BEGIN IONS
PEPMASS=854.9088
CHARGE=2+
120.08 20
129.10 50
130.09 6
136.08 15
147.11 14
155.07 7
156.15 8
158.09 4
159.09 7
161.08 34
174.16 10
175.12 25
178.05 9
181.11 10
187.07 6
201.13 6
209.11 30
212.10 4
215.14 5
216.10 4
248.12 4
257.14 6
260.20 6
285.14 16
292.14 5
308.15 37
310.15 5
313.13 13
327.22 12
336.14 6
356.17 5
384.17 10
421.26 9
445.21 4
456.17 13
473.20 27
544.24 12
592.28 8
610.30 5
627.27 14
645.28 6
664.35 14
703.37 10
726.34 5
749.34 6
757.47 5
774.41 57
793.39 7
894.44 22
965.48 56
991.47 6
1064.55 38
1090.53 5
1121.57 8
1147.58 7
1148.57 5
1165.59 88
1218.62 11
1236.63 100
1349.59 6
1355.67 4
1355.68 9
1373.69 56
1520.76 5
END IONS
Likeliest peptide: [Carbamidomethyl]-MFHATVATENEVFR
Confidence: 85%
Close rivals: anything else [15%]
PTMs: carbamidomethylation on the N-terminus
Elemental formula: C75H113N21O23S
Calculated monoisotopic mass: 1707.8039 Da
Bonds covered: 11 of 13
Protein: Gamma-interferon-inducible protein 16 (IFI16, Q16666)
Species: Homo sapiens
Order not shown by the fragments: N10-E11, V12-F13
Interpreted peaks: 175.12 is y1 | 421.26 is y3 | 664.35 is y5 | 793.39 is y6 | 894.44 is y7 | 965.48 is y8 | 1064.55 is y9 | 1165.59 is y10 | 1236.63 is y11 | 1373.69 is y12 | 1520.76 is y13 | 336.14 is b2 | 473.20 is b3 | 544.24 is b4 | 645.28 is b5 | 158.09 is y1-NH3 | 1147.58 is y10-H2O | 1148.57 is y10-NH3 | 1218.62 is y11-H2O | 1355.67 is y12-H2O | 627.27 is b5-H2O | 726.34 is b6-H2O | 161.08 is a1 | 308.15 is a2 | 445.21 is a3 | 181.11 is internal-HA-CO | 201.13 is internal-TV | 209.11 is internal-HA | 257.14 is internal-FH-CO | 285.14 is internal-FH | 292.14 is internal-HAT-H2O | 310.15 is internal-HAT | 356.17 is internal-FHA | 120.08 is imm. F

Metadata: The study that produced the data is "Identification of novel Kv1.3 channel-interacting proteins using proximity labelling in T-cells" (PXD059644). The sample comes from Homo sapiens. Proximity-labelling proteomics to find proteins interacting with the Kv1.3 potassium channel in Jurkat T cells. TurboID was fused to the N or C terminus of Kv1.3, or to a C-terminal fusion lacking the PDZ-binding motif, and stably expressed. Biotinylated proteins (streptavidin pull-down) and whole-cell proteomes were compared with untransduced control cells (n=3 per group). Sample conditions: strain: Jurkat clone E6-1; material: cells; medium: RPMI-1640 with 10% FBS. The proteins underwent trypsin digestion. Data acquired on Q Exactive. Fragment m/z values are singly charged equivalents where a charge could be assigned, and as recorded otherwise.